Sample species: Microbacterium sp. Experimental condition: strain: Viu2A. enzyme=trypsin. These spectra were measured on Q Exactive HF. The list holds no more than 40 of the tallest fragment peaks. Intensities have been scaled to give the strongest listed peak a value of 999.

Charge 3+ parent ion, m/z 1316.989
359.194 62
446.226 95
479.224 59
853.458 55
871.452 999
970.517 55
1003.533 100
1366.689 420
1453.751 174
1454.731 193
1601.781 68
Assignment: VGTFTLNRNPQNFFAEIEQAAFSPGNQVPGTGISPDK
ID confidence: 60%
Neutral mass: 3947.945 Da
Explained peaks: 359.194 = y_3 | 446.226 = y_4 | 853.458 = y_9-H2O | 871.452 = y_9 | 970.517 = y_10 | 1003.533 = b_9 | 1366.689 = y_14 | 1453.751 = y_15